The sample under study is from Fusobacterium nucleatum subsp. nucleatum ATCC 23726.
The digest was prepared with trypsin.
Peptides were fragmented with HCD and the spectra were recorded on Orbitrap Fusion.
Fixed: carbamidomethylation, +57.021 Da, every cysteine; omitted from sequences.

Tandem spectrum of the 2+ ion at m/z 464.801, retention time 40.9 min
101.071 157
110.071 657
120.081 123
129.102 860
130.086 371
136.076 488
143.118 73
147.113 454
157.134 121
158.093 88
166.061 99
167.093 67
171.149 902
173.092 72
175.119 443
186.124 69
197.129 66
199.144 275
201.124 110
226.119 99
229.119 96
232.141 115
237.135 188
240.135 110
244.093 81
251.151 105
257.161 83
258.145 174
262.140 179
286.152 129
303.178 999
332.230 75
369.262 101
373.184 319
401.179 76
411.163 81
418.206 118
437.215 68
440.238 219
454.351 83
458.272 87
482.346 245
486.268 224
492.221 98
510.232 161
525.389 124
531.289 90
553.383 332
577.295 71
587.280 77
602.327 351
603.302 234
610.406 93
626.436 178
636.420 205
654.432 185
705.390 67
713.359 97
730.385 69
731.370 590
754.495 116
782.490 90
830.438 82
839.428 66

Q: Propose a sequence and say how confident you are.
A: RLVLATQK (99%)

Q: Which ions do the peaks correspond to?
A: y1 (147.113), b3 (369.262), b4 (482.346), b5 (553.383), b6 (654.432), b7 (782.490), y1-H2O (129.102), y1-NH3 (130.086), y2-H2O (257.161), y2-NH3 (258.145), b6-H2O (636.420), a4 (454.351), a5 (525.389), a6 (626.436), a7 (754.495), Imm-Q (101.071)

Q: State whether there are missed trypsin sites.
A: missed=1; after R1.

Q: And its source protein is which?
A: tRNA (guanine-N(7)-)-methyltransferase (trmB, D5RF90), residues 500 to 507.

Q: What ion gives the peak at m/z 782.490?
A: The ion b7 accounts for m/z 782.490: the first 7 residues (RLVLATQ), charge 1+.

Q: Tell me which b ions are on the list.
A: b3, b4, b5, b6 and b7.